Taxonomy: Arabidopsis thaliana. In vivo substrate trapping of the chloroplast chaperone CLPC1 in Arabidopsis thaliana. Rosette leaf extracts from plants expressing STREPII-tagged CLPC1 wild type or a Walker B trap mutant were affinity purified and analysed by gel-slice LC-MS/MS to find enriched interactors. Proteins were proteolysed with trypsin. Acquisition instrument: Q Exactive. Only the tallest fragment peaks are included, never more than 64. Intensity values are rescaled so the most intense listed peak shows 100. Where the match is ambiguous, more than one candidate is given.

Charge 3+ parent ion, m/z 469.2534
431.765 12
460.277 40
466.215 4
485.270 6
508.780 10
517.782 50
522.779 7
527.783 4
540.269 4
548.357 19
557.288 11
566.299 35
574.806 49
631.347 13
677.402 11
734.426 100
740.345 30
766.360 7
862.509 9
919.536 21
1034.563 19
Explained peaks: 548.357 y4 | 677.402 y5 +E | 734.426 y6 +G | 862.509 y7 +K | 431.765 y7^2+ | 919.536 y8 +G | 460.277 y8^2+ | 1034.563 y9 +N[Deamidated] | 517.782 y9^2+ | 574.806 y10^2+ +N | 631.347 y11^2+ +L | 508.780 y9-H2O^2+ | 566.299 y10-NH3^2+
Peptide: GSLNN[Deamidated]GKGEFLLR
Confidence: 99%
Modifications: deamidation on N5; Share of listed intensity explained: 84%; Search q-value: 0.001; Precursor neutral mass: 1404.738 Da; Order taken from the database: G1-S2, F10-R13